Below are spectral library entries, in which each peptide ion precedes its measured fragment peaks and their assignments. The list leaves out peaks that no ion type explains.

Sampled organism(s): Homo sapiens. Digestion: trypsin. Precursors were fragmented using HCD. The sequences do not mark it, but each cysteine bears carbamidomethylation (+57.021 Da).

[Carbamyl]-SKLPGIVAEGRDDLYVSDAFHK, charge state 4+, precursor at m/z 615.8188
110.072	30	immonium H
120.082	11	immonium F
127.087	52	internal-PG-CO
129.103	13	y(1)-H2O
136.076	100	immonium Y
155.082	39	internal-PG
242.114	40	b(2)-NH3
259.141	89	b(2)
268.166	37	internal-LPG
284.172	31	y(2)
352.671	12	y(6)++
355.199	13	b(3)-NH3
367.234	13	internal-PGIV
372.224	52	b(3)
502.279	17	y(4)
639.383	19	b(6)
697.018	55	y(19)+++
704.338	80	y(6)
734.713	13	y(20)+++
735.042	20	y(20)+++ 13C
761.867	12	y(13)++
762.370	14	y(13)++ 13C
803.407	37	y(7)
826.391	18	y(14)++
861.910	70	y(15)++
911.443	52	y(16)++
967.981	13	y(17)++
996.497	40	y(18)++
Confidence in the match: 99%

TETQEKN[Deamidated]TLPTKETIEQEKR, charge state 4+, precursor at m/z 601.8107
171.112	16	internal-PT-CO
175.118	47	y(1)
199.107	18	internal-PT
203.102	99	a(2)
230.113	20	internal-TQ
230.149	14	internal-TK
231.097	65	b(2)
303.213	46	y(2)
327.202	23	internal-PTK
359.155	15	internal-ETQ
432.255	15	y(3)
453.579	34	y(11)+++
456.243	20	internal-PTKE
560.313	28	y(4)
580.815	35	y(9)++
631.338	27	y(10)++
670.860	14	y(11)-H2O++
679.865	89	y(11)++
680.363	100	y(11)++ 13C
689.357	45	y(5)
725.381	17	y(18)+++
802.445	18	y(6)
844.445	14	y(14)++
903.487	40	y(7)
908.492	14	y(15)++
915.404	15	b(8)-H2O
933.415	20	b(8)
1032.527	43	y(8)
Confidence in the match: 98%